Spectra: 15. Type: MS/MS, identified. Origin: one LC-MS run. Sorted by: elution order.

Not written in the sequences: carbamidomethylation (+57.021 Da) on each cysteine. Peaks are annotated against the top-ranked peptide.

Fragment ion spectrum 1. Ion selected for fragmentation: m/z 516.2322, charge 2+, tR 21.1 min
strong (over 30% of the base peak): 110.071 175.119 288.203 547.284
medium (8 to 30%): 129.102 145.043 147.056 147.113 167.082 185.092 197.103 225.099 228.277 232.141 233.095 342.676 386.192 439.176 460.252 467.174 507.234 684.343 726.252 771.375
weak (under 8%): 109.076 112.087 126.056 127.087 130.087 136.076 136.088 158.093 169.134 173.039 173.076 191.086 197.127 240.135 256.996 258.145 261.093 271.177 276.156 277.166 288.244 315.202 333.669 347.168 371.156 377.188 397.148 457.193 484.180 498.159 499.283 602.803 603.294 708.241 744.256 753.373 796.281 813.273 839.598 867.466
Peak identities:
- y1, 175.12
- y2, 288.20
- y4, 460.25
- y5, 547.28
- y6, 684.34
- y6++, 342.68
- y7, 771.38
- y7++, 386.19
- b2, 261.09
- b7, 744.26
- y1-NH3, 158.09
- y2-NH3, 271.18
- y6-H2O++, 333.67
- y7-H2O++, 377.19
- b4-H2O, 467.17
- b7-H2O, 726.25
- a2, 233.10
- int(SH-CO), 197.10
- int(SH), 225.10
- int(HSGD), 397.15
- immonium H, 110.07
- immonium R-NH3, 112.09
Peptide: EMSHSGDLR 99%
Mods: none; Monoisotopic mass: 1030.4502 Da; Error: -0.3 ppm; Explained intensity: 57%; Bonds covered: 6 of 8; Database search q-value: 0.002; Measured neutral mass: 1030.450 Da

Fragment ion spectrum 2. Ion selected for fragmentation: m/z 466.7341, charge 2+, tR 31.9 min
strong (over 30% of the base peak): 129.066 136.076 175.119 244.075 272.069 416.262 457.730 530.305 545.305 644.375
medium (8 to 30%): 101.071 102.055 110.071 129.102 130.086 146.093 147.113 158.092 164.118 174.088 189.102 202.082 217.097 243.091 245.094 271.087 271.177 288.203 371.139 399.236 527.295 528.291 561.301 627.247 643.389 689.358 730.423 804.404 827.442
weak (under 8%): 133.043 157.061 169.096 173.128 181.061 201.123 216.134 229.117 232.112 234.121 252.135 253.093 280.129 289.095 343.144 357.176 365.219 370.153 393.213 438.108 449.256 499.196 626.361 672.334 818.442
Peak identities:
- y1, 175.12
- y2, 288.20
- y3, 416.26
- y4, 545.31
- y5, 644.38
- y6, 804.40
- b2, 289.10
- y1-NH3, 158.09
- y2-NH3, 271.18
- y3-NH3, 399.24
- y4-H2O, 527.30
- y5-H2O, 626.36
- b2-H2O, 271.09
- b2-NH3, 272.07
- b3-H2O, 370.15
- b3-NH3, 371.14
- b4-H2O, 499.20
- a1, 101.07
- p-H2O++, 457.73
- int(VE-CO), 201.12
- int(VE), 229.12
- int(VEQ), 357.18
- immonium E, 102.06
- immonium C(cam), 133.04
Peptide: QCVEQIR 99%
Mods: only the fixed ones; Monoisotopic mass: 931.4546 Da; Error: -1.0 ppm; Explained intensity: 52%; Bonds covered: 6 of 6; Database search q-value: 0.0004; Measured neutral mass: 931.454 Da

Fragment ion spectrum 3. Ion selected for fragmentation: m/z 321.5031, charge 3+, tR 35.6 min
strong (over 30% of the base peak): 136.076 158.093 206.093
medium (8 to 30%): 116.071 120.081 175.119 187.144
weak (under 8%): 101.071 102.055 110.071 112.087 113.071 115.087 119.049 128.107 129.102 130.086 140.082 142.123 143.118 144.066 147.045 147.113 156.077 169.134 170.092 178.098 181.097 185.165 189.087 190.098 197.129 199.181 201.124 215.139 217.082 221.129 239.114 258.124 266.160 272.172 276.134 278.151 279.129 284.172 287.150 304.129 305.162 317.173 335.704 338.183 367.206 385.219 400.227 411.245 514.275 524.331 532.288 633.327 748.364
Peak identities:
- y1, 147.11
- y2, 284.17
- y3, 385.22
- y4, 532.29
- y5++, 317.17
- y6, 748.36
- b2, 215.14
- y1-H2O, 129.10
- y1-NH3, 130.09
- y2-H2O, 266.16
- y3-H2O, 367.21
- y4-H2O, 514.28
- b2-H2O, 197.13
- a2, 187.14
- immonium H, 110.07
- immonium F, 120.08
Peptide: TIDTFTHK 99%
Mods: none; Monoisotopic mass: 961.4869 Da; Error: +0.6 ppm; Explained intensity: 18%; Bonds covered: 6 of 7; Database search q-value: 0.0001; Measured neutral mass: 961.487 Da

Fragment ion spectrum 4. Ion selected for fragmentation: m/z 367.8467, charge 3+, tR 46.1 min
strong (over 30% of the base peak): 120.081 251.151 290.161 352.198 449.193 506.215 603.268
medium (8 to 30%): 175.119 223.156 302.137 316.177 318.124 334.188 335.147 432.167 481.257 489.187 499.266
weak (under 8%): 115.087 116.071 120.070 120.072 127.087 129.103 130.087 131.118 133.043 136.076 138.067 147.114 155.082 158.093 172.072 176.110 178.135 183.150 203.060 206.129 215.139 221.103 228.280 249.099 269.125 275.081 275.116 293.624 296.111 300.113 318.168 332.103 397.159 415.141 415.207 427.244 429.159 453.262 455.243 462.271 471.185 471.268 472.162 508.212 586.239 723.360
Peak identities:
- y1, 175.12
- y2, 335.15
- y3, 449.19
- y4, 506.22
- y5, 603.27
- y5++, 302.14
- b2, 251.15
- b3, 352.20
- b4, 499.27
- y1-NH3, 158.09
- y2-NH3, 318.12
- y3-NH3, 432.17
- y4-NH3, 489.19
- y5-NH3, 586.24
- y5-NH3++, 293.62
- b3-H2O, 334.19
- b4-H2O, 481.26
- b6-H2O++, 318.17
- a2, 223.16
- a4, 471.27
- int(PG-CO), 127.09
- int(PG), 155.08
- int(GN), 172.07
- int(LT), 215.14
- int(PGN), 269.13
- int(NC), 275.08
- int(GNC), 332.10
- int(PGNC), 429.16
- immonium F, 120.08
- immonium C(cam), 133.04
Peptide: HLTFPGNCR 99%
Mods: only the fixed ones; Monoisotopic mass: 1100.5185 Da; Error: -0.3 ppm; Explained intensity: 82%; Bonds covered: 7 of 8; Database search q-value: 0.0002; Measured neutral mass: 1100.518 Da

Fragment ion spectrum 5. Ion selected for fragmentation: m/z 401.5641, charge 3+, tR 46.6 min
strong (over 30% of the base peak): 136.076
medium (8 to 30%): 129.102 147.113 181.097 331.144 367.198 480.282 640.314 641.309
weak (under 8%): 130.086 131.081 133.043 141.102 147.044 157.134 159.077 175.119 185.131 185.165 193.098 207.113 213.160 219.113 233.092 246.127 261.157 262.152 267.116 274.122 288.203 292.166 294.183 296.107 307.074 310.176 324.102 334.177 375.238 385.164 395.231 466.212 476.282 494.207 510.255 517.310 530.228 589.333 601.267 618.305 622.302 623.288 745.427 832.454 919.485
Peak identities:
- y1, 147.11
- y4, 517.31
- y6, 745.43
- y7, 832.45
- y8, 919.49
- b2, 213.16
- y1-H2O, 129.10
- y1-NH3, 130.09
- a2, 185.17
Peptide: VLASSDLDVRK 90%
Mods: none; Monoisotopic mass: 1201.6667 Da; Error: +3.2 ppm; Explained intensity: 13%; Bonds covered: 6 of 10; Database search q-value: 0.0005; Measured neutral mass: 1201.670 Da

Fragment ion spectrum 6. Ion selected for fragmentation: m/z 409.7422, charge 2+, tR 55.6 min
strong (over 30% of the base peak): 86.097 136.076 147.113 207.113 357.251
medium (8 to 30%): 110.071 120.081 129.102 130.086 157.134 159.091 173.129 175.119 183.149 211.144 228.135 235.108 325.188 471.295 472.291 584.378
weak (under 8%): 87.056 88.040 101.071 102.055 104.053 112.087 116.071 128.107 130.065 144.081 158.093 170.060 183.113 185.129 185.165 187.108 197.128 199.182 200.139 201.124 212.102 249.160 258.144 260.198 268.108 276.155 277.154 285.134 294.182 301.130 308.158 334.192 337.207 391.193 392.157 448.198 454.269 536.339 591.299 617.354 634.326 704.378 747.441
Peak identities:
- y1, 147.11
- y2, 260.20
- y3, 357.25
- y4, 471.30
- y5, 584.38
- y6, 747.44
- b2, 235.11
- y1-H2O, 129.10
- y1-NH3, 130.09
- y4-NH3, 454.27
- a2, 207.11
- int(PI-CO), 183.15
- int(LN-CO), 200.14
- int(PI), 211.14
- int(NP), 212.10
- int(LN), 228.14
- int(YL-CO), 249.16
- int(YL), 277.15
- int(LNP), 325.19
- immonium L/I, 86.10
- immonium N, 87.06
- immonium Y, 136.08
Peptide: AYLNPIK 99%
Mods: none; Monoisotopic mass: 817.4698 Da; Error: +0.1 ppm; Explained intensity: 70%; Bonds covered: 6 of 6; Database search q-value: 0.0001; Measured neutral mass: 817.470 Da

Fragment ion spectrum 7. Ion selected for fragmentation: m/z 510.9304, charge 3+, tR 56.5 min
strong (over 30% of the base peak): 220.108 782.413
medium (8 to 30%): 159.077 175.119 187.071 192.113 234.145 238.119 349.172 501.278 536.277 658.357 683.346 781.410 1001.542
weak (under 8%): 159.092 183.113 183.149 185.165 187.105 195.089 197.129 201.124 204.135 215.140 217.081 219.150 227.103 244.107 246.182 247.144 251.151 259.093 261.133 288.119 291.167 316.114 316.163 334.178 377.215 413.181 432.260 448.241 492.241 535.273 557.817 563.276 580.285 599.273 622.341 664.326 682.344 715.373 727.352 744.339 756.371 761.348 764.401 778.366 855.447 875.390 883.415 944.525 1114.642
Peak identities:
- y2, 246.18
- y3, 432.26
- y5, 658.36
- y8, 944.53
- y9, 1001.54
- y9++, 501.28
- y10, 1114.64
- y10++, 557.82
- y11++, 622.34
- y13++, 715.37
- b2, 159.08
- b3, 288.12
- immonium W, 159.09
Peptide: TGEEIGGTKPEWVK 99%
Mods: none; Monoisotopic mass: 1529.7726 Da; Error: -2.1 ppm; Explained intensity: 17%; Bonds covered: 9 of 13; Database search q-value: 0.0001; Measured neutral mass: 1529.769 Da

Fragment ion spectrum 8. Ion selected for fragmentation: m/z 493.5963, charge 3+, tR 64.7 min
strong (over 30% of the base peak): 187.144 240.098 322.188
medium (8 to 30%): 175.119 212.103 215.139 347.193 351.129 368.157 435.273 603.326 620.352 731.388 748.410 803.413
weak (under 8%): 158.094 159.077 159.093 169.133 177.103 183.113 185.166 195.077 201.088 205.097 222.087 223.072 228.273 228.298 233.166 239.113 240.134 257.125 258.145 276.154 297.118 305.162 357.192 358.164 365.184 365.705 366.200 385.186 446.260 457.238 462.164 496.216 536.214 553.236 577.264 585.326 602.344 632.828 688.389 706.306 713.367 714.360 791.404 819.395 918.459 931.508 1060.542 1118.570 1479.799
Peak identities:
- y2, 276.15
- y3, 347.19
- y4, 446.26
- y6, 688.39
- y7, 803.41
- y8, 931.51
- y9, 1060.54
- y11++, 632.83
- b2, 215.14
- b7, 791.40
- y2-H2O, 258.15
- a2, 187.14
- int(DEL), 358.16
Peptide: TIFGEKDELVAEK 99%
Mods: none; Monoisotopic mass: 1477.7664 Da; Error: +0.4 ppm; Explained intensity: 33%; Bonds covered: 8 of 12; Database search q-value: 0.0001; Measured neutral mass: 1477.767 Da

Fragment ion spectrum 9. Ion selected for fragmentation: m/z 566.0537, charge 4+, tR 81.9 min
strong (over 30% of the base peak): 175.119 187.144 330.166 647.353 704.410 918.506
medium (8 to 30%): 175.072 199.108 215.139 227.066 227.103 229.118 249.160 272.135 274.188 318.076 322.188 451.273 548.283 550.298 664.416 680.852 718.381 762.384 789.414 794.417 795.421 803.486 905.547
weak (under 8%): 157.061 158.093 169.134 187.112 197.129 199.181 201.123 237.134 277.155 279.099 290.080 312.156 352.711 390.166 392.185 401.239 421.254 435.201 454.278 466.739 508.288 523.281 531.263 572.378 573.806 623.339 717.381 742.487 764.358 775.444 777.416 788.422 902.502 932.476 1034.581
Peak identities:
- y4, 454.28
- y6, 664.42
- y8, 905.55
- y18+++, 647.35
- b3, 322.19
- b4, 421.25
- b5, 550.30
- b8, 777.42
- y2-NH3, 201.12
- y7-NH3, 775.44
- y14-H2O++, 762.38
Peptide: AIHVEVAGAEYDTLQPIHVAK 90%
Mods: none; Monoisotopic mass: 2260.1852 Da; Error: +0.2 ppm; Explained intensity: 16%; Bonds covered: 7 of 20; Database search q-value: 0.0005; Measured neutral mass: 2260.186 Da

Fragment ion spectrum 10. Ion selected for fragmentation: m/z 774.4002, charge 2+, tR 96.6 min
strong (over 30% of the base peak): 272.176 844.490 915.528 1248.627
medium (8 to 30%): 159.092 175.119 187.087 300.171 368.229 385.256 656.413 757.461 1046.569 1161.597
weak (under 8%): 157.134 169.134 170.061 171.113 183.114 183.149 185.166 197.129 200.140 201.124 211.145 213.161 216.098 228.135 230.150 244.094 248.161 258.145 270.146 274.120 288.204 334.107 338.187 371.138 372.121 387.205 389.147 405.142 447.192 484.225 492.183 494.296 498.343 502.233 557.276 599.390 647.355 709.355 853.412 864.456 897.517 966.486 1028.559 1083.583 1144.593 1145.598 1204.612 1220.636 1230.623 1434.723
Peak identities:
- y1, 175.12
- y2, 288.20
- y3, 385.26
- y4, 498.34
- y5, 599.39
- y6, 656.41
- y7, 757.46
- y8, 844.49
- y9, 915.53
- y10, 1046.57
- y11, 1161.60
- y12, 1248.63
- y13, 1434.72
- b2, 300.17
- b3, 387.21
- b4, 502.23
- y3-NH3, 368.23
- y9-H2O, 897.52
- y10-H2O, 1028.56
- y12-H2O, 1230.62
- b4-H2O, 484.23
- a2, 272.18
- int(LP-CO), 183.15
- int(LP), 211.15
- int(WS), 274.12
- int(SDM), 334.11
- int(WSD-H2O), 371.14
- int(WSD), 389.15
- int(SDMA), 405.14
- immonium W, 159.09
Peptide: LWSDMASTGTLPLR 99%
Mods: none; Monoisotopic mass: 1546.7814 Da; Error: +2.9 ppm; Explained intensity: 81%; Bonds covered: 13 of 13; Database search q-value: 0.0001; Measured neutral mass: 1546.786 Da

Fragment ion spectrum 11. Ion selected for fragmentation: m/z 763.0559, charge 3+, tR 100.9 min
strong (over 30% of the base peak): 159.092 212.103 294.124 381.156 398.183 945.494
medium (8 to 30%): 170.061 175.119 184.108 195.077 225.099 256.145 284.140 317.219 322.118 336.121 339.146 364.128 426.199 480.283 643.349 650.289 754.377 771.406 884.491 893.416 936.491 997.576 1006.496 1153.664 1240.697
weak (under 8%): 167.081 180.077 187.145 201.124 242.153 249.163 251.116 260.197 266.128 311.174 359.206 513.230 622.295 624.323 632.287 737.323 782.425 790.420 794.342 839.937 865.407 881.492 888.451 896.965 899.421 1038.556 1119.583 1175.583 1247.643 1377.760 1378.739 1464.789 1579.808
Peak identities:
- y2, 260.20
- y3, 317.22
- y4, 480.28
- y5, 643.35
- y6, 771.41
- y7, 884.49
- y8, 997.58
- y10, 1153.66
- y11, 1240.70
- y12, 1377.76
- y13, 1464.79
- y14, 1579.81
- y16++, 896.97
- y17++, 945.49
- b2, 212.10
- b3, 398.18
- y6-NH3, 754.38
- y16-NH3++, 888.45
- y17-H2O++, 936.49
- b2-NH3, 195.08
- b3-NH3, 381.16
- a2, 184.11
- int(SH), 225.10
- int(LQ), 242.15
- int(PW-CO), 256.15
- int(PW), 284.14
- int(PNV), 311.17
- int(PNVD), 426.20
- int(PNVDS), 513.23
- int(PNVDSH), 650.29
- immonium W, 159.09
Peptide: NPWPNVDSHSGVLLQYYGLK 99%
Mods: none; Monoisotopic mass: 2286.1433 Da; Error: +1.1 ppm; Explained intensity: 69%; Bonds covered: 15 of 19; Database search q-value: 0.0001; Measured neutral mass: 2286.146 Da

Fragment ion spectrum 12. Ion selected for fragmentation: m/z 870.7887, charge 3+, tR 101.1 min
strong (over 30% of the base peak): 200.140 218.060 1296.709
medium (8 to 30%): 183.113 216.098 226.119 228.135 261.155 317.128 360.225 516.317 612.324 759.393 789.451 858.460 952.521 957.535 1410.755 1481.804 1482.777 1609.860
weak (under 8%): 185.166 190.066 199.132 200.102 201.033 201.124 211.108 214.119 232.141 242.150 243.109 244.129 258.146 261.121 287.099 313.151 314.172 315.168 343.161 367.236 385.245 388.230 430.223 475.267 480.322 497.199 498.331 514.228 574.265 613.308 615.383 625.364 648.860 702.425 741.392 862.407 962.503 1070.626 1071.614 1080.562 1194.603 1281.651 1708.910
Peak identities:
- y2, 232.14
- y4, 388.23
- y5, 475.27
- y6, 612.32
- y7, 759.39
- y8, 858.46
- y9, 957.54
- y10, 1070.63
- y12, 1296.71
- y12++, 648.86
- y13, 1410.76
- y14, 1481.80
- y14++, 741.39
- y15, 1609.86
- y16, 1708.91
- y18++, 962.50
- b2, 218.06
- b3, 317.13
- b6, 574.27
- a2, 190.07
- int(GVG), 214.12
- int(SGV-H2O), 226.12
- int(SGV), 244.13
- int(ISG), 258.15
- int(SQV), 315.17
Peptide: GCVISGLSQVQANPEIVVFHSGVGR 99%
Mods: only the fixed ones; Monoisotopic mass: 2609.3384 Da; Error: +2.2 ppm; Explained intensity: 43%; Bonds covered: 17 of 24; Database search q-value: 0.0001; Measured neutral mass: 2609.344 Da

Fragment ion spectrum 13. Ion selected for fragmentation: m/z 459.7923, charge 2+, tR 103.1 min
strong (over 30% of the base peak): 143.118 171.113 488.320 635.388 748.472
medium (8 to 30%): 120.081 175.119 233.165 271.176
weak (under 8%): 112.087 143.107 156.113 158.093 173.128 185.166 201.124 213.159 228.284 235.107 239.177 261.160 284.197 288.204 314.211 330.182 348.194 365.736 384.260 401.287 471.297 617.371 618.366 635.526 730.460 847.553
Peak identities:
- y1, 175.12
- y2, 288.20
- y3, 401.29
- y4, 488.32
- y5, 635.39
- y6, 748.47
- b2, 171.11
- b3, 284.20
- y1-NH3, 158.09
- y2-NH3, 271.18
- y3-NH3, 384.26
- y4-NH3, 471.30
- y5-NH3, 618.37
- y6-H2O, 730.46
- y6-H2O++, 365.74
- a2, 143.12
- int(SI-CO), 173.13
- int(VL-CO), 185.17
- int(SI), 201.12
- int(VL), 213.16
- int(LF-CO), 233.17
- int(FS), 235.11
- int(LF), 261.16
- int(LFS-H2O), 330.18
- int(LFS), 348.19
- immonium R-NH3, 112.09
- immonium F, 120.08
Peptide: AVLFSILR 99%
Mods: none; Monoisotopic mass: 917.5698 Da; Error: +0.2 ppm; Explained intensity: 97%; Bonds covered: 6 of 7; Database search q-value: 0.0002; Measured neutral mass: 917.570 Da

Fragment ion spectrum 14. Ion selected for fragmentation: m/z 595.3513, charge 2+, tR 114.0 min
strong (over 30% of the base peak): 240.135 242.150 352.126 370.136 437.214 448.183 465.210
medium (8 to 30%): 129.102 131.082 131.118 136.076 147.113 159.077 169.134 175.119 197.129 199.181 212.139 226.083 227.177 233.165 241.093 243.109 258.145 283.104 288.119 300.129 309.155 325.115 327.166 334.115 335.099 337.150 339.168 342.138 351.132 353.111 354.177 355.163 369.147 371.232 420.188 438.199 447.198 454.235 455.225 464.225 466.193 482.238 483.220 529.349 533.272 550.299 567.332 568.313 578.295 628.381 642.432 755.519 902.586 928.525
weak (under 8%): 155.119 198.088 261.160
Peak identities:
- y1, 175.12
- y4, 529.35
- y5, 642.43
- y6, 755.52
- y7, 902.59
- b2, 159.08
- b3, 288.12
- a2, 131.08
Peptide: SAEFLLQLLR 90%
Mods: none; Monoisotopic mass: 1188.6867 Da; Error: +1.2 ppm; Explained intensity: 9%; Bonds covered: 6 of 9; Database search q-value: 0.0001; Measured neutral mass: 1188.688 Da

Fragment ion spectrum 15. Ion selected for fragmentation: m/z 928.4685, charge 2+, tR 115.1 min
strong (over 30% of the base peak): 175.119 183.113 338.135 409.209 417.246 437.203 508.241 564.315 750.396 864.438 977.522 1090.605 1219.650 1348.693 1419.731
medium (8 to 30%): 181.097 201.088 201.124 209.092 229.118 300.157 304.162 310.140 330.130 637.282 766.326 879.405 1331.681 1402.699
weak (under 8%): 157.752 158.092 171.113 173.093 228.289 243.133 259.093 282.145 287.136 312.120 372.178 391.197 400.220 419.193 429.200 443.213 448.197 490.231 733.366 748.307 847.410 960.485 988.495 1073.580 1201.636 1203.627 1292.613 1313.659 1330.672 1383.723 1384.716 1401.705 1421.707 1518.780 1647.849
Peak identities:
- y1, 175.12
- y2, 304.16
- y3, 417.25
- y4, 564.32
- y5, 750.40
- y6, 864.44
- y7, 977.52
- y8, 1090.61
- y9, 1219.65
- y10, 1348.69
- y11, 1419.73
- y13, 1647.85
- b2, 209.09
- b3, 338.14
- b4, 437.20
- b5, 508.24
- b6, 637.28
- b7, 766.33
- b8, 879.41
- b11, 1292.61
- y1-NH3, 158.09
- y2-NH3, 287.14
- y3-NH3, 400.22
- y5-NH3, 733.37
- y6-NH3, 847.41
- y8-NH3, 1073.58
- y9-H2O, 1201.64
- y10-H2O, 1330.67
- y11-H2O, 1401.71
- y11-NH3, 1402.70
- b4-H2O, 419.19
- b5-H2O, 490.23
- a2, 181.10
- a3, 310.14
- a4, 409.21
- int(VA), 171.11
- int(AE-CO), 173.09
- int(AE), 201.09
- int(EV-CO), 201.12
- int(EV), 229.12
- int(EL), 243.13
- int(EE), 259.09
- int(EVA-H2O), 282.15
- int(EVA), 300.16
- int(AEE-H2O), 312.12
- int(AEE), 330.13
- int(EEL), 372.18
- int(EVAE), 429.20
- int(AEEL), 443.21
- int(NWF), 448.20
- y10-H2O M+1, 1331.68
Peptide: [Gln->pyro-Glu]-QPEVAEELLNWFLER 99%
Mods: cyclisation to pyroglutamate on the N-terminus; Monoisotopic mass: 1854.9152 Da; Error: +3.9 ppm; Explained intensity: 93%; Bonds covered: 13 of 14; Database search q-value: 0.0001; Measured neutral mass: 1854.922 Da

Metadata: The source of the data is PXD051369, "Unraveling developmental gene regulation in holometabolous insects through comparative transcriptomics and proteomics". Derived from Bombyx mori. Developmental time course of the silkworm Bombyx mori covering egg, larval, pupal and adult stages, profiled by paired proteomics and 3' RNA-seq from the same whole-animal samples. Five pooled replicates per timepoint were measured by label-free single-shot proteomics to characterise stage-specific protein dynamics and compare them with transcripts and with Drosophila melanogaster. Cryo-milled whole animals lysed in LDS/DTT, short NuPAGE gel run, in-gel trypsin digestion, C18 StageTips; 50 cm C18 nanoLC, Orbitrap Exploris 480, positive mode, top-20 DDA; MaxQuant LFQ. Recorded for this sample: material: whole animal; time: egg, freshly laid (white); stage: egg. Cleaved with trypsin. Instrument: Orbitrap Exploris 480, HCD.